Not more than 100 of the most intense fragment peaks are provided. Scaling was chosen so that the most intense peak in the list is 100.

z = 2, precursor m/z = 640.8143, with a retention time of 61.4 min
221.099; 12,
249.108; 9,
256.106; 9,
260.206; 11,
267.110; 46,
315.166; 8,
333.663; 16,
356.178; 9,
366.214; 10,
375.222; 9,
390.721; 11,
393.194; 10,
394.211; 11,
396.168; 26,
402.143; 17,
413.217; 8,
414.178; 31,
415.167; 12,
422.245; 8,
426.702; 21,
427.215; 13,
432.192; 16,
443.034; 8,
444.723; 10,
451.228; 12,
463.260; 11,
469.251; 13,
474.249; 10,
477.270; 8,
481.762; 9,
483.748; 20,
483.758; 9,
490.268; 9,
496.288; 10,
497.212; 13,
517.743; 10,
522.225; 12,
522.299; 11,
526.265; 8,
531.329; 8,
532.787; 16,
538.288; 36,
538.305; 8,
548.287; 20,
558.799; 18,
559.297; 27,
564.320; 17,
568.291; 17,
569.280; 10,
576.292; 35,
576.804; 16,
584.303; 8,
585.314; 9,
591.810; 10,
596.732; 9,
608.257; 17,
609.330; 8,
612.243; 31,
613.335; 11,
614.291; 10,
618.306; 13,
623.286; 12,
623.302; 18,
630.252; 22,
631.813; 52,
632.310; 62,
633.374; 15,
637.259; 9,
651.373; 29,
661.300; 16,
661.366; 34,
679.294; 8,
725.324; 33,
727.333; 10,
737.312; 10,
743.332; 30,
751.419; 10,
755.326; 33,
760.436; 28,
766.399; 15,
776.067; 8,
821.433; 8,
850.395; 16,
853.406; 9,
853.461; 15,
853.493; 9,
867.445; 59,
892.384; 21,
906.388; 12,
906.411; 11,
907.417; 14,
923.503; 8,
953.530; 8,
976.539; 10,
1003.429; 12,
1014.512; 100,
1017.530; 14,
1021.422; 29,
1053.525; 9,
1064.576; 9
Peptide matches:
- EHFTDLYDIK, 99%
Mods: none | Chemical formula: C59H85N13O19 | Bonds covered: 8 of 9 | Source protein: Clathrin heavy chain 1 (CLTC, Q00610) | Protein positions: 628-637 | Organism: Homo sapiens | Measured neutral mass: 1279.614 Da | Specificity: one end was not made by the enzyme | Residues the ladder does not order: I9-K10
Peak assignments: 1014.51 (y8), 632.31 (prec-H2O^2 M+1), 867.45 (y7), 631.81 (prec-H2O^2), 267.11 (b2), 538.29 (y4), 576.29 (y9^2), 725.32 (b6-H2O), 414.18 (b3), 612.24 (b5-H2O), 743.33 (b6), 1021.42 (b8), 651.37 (y5), 396.17 (b3-H2O), 630.25 (b5), 766.40 (y6), 497.21 (b4-H2O), 1003.43 (b8-H2O), 906.41 (b7), 375.22 (y3)

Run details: This one is from Homo sapiens. Sample conditions: material: cerebral cortex; clinical group: chronic traumatic encephalopathy; extract: sarkosyl-insoluble fraction. Proteins were subjected to digestion with trypsin. The experiment used timsTOF Pro as its mass spectrometer.